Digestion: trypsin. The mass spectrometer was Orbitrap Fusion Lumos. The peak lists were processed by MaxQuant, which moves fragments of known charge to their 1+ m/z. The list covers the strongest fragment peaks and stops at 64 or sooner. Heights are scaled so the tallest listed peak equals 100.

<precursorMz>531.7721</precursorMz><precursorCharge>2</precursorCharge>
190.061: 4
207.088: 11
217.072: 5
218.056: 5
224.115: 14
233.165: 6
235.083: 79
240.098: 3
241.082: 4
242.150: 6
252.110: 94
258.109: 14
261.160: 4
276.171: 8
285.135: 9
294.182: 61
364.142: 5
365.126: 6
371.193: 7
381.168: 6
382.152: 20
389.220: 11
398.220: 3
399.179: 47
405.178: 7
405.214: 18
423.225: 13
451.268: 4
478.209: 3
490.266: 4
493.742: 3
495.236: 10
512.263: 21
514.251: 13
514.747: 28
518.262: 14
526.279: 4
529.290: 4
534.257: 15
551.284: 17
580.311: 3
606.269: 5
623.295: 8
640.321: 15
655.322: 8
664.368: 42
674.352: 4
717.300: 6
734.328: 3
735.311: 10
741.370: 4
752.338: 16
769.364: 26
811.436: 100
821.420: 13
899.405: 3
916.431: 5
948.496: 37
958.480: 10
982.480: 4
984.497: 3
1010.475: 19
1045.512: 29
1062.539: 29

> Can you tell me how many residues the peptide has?
The peptide is 8 residues long.

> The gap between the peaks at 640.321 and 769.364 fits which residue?
For a gap of 129.043, the match is glutamate (E), with residue mass 129.043.

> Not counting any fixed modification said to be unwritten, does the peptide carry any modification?
No, nothing to report.

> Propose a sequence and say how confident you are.
1) NHFIQEFK, 99%

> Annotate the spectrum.
- 224.12: a2+
- 233.17: int FI-CO
- 235.08: b2-NH3+
- 240.10: int QE-H2O
- 242.15: int IQ
- 252.11: b2+
- 258.11: int QE
- 261.16: int FI
- 276.17: y2-H2O+
- 285.14: int HF
- 294.18: y2+
- 371.19: int IQE
- 381.17: b3-H2O+
- 382.15: b3-NH3+
- 389.22: int FIQ
- 398.22: int HFI
- 399.18: b3+
- 405.18: int QEF
- 405.21: y3-H2O+
- 423.23: y3+
- 495.24: b4-NH3+
- 512.26: b4+
- 518.26: int FIQE
- 526.28: int HFIQ
- 534.26: y4-NH3+
- 551.28: y4+
- 623.30: b5-NH3+
- 640.32: b5+
- 664.37: y5+
- 741.37: a6+
- 752.34: b6-NH3+
- 769.36: b6+
- 811.44: y6+
- 899.41: b7-NH3+
- 916.43: b7+
- 948.50: y7+
- 1062.54: prec+

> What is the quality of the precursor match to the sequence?
theoretical_mz=531.7720; error=+0.2 ppm.

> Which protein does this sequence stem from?
Heat shock protein SSA1 (SSA1, P10591), residues 236 to 243; the same sequence is also encoded elsewhere (other genes: 1).